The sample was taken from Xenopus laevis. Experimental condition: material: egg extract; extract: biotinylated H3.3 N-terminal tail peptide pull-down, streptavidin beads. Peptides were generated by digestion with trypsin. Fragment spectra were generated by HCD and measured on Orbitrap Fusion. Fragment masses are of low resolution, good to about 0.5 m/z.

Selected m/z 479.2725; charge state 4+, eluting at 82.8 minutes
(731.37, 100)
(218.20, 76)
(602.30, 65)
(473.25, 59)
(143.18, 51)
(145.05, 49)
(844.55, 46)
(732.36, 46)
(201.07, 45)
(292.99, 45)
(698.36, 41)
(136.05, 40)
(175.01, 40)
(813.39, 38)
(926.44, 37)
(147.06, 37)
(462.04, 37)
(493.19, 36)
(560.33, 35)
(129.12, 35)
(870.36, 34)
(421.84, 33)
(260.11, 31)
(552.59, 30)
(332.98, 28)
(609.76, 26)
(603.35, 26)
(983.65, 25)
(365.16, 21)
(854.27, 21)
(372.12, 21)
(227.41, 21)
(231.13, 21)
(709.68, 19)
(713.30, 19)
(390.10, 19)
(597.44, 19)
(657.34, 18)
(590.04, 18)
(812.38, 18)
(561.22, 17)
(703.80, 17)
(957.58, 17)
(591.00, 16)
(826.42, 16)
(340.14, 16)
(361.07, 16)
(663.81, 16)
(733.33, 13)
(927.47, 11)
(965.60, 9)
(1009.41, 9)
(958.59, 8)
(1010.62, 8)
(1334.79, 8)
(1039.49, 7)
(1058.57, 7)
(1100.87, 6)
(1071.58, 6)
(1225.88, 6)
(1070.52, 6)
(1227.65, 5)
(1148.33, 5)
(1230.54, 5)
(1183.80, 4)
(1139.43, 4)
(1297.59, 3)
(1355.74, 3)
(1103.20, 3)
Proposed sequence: SGDTVRLIDLLEEGLKR - 0.99
Mods: none; Precursor error: +1.4 ppm; Cleavages seen: 12 of 16; Neutral mass: 1913.061 Da; Residues whose order the peaks leave open: V5-L7, G14-K16
Assignments: 731.37 is y6, 602.30 is y5, 473.25 is y4, 145.05 is b2, 844.55 is y7, 732.36 is y6 M+1, 175.01 is y1, 870.36 is b16^2+, 421.84 is b8^2+, 260.11 is b3, 552.59 is y14^3+, 609.76 is y16^3+, 603.35 is y5 M+1, 365.16 is b7^2+, 713.30 is y6-H2O or b13-NH3^2+, 657.34 is b12^2+, 957.58 is y8, 826.42 is y7-H2O, 361.07 is b4, 958.59 is y8 M+1, 1070.52 is b10, 1183.80 is b11